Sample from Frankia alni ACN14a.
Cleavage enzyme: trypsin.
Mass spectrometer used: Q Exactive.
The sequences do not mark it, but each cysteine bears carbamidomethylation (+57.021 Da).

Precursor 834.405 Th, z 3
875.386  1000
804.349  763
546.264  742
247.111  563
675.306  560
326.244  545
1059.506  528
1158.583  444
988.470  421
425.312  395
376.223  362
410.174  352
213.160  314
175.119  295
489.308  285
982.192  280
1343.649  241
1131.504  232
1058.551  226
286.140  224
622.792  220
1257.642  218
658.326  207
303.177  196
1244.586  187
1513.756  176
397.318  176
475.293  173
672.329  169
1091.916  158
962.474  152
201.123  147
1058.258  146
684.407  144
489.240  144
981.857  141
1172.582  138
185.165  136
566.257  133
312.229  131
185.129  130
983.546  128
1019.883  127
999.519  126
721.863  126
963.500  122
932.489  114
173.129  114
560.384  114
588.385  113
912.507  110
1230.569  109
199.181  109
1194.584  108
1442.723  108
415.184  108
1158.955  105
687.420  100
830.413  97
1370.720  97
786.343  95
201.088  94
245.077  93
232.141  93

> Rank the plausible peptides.
LGDEYTSVEHLVVALAEEGGEAGR
How sure: high
Runners-up: none

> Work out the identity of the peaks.
y1 = 175.12 | internal-AL = 185.13 | internal-LV-CO = 185.17 | internal-AE = 201.09 | internal-LV = 213.16 | y2 = 232.14 | internal-DE = 245.08 | b3 = 286.14 | y3 = 303.18 | internal-LVV = 312.23 | b4 = 415.18 | y5 = 489.24 | y6 = 546.26 | b10^2 = 566.26 | b11^2 = 622.79 | b12^2 = 672.33 | y7 = 675.31 | b13^2 = 721.86 | y8-H2O = 786.34 | y8 = 804.35 | y9 = 875.39 | y10 = 988.47 | y11 = 1059.51 | b10 = 1131.50 | y12 = 1158.58 | y23^2 = 1194.58 | b11 = 1244.59 | y13 = 1257.64 | b12 = 1343.65 | y14 = 1370.72 | b13 = 1442.72 | b14 = 1513.76

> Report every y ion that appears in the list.
y1, y2, y3, y5, y6, y7, y8, y9, y10, y11, y12, y13, y14 and y23.

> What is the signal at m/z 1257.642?
The peak at m/z 1257.642 belongs to y13, i.e. the last 13 residues (VVALAEEGGEAGR), charge 1+.